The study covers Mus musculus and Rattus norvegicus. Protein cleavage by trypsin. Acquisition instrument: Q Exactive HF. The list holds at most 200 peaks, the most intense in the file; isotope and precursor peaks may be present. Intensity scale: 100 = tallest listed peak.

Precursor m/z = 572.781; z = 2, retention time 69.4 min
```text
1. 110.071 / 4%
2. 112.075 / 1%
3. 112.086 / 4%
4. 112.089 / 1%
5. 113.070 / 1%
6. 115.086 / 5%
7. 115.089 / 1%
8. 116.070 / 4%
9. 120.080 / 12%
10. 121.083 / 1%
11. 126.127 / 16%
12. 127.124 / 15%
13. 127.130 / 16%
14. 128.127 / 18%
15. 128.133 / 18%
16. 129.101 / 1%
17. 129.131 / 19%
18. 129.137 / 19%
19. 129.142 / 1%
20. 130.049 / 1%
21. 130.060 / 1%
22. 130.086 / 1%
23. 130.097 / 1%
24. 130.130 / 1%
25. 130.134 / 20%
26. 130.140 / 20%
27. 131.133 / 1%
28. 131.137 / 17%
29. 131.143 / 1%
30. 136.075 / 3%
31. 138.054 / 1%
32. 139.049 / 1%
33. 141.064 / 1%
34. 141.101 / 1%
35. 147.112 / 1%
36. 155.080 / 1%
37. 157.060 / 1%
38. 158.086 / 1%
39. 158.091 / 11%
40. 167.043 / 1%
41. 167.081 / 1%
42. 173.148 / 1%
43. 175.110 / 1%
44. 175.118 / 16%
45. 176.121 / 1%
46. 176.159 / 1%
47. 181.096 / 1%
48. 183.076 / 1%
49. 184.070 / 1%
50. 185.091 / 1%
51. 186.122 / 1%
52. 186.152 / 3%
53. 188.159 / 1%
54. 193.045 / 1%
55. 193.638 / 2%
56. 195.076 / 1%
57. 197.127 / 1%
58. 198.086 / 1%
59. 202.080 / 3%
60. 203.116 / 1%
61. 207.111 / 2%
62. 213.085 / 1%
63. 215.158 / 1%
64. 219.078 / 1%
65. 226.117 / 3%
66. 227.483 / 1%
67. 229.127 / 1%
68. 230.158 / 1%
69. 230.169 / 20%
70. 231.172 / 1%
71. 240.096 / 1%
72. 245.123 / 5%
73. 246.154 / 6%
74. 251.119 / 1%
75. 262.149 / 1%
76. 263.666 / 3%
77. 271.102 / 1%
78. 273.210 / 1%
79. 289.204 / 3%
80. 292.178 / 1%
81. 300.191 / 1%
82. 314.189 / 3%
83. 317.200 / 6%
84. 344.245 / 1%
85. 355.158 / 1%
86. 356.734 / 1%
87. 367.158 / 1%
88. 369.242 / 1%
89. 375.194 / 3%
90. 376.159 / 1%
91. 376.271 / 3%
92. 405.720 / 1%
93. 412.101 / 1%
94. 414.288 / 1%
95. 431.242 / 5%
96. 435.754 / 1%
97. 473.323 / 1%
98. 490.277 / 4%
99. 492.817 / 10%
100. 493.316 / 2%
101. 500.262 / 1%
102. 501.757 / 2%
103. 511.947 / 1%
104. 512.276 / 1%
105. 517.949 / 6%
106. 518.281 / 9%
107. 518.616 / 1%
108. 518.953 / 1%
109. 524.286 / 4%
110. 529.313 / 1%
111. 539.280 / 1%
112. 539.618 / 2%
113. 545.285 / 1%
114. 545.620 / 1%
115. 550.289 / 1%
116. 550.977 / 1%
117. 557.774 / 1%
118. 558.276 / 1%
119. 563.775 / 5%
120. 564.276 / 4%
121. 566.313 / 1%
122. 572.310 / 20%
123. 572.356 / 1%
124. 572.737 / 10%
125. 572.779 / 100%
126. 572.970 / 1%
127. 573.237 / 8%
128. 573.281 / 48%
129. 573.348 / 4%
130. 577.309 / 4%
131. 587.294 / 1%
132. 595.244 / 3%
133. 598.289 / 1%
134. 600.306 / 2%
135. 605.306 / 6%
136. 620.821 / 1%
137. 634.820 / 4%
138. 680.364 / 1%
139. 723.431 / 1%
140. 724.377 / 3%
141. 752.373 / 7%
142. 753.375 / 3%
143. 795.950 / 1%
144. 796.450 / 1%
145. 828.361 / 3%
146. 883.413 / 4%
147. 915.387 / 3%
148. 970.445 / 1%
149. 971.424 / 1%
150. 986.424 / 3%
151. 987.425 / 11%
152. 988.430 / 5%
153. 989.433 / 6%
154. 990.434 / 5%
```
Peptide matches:
#1 [+229.1629]-SNSSFMSR (firm)
Monoisotopic mass: 1143.5545 Da
Share of listed intensity explained: 67%
Cleavages seen: 6 of 7
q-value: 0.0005
Residues the ladder does not order: none
Ions assigned:
112.086,imm R-NH3
120.080,imm F
121.083,imm F isotope
126.127,reporter
127.124,reporter
127.130,reporter
128.127,reporter
128.133,reporter
129.131,reporter
129.137,reporter
129.142,reporter
130.130,reporter
130.134,reporter
130.140,reporter
131.133,reporter
131.137,reporter
131.143,reporter
158.091,y1-NH3
175.118,y1
176.121,y1 isotope
230.169,tag ion
231.172,tag ion isotope
245.123,y2-NH3
262.149,y2
289.204,a1
317.200,b1
376.159,y3-NH3
431.242,b2
490.277,a3
500.262,b3-H2O
563.775,parent-H2O 2+
564.276,parent-H2O 2+ isotope
572.779,parent 2+
573.281,parent 2+ isotope
577.309,a4
587.294,b4-H2O
605.306,b4
724.377,a5
752.373,b5
753.375,b5 isotope
828.361,y7
883.413,b6
970.445,b7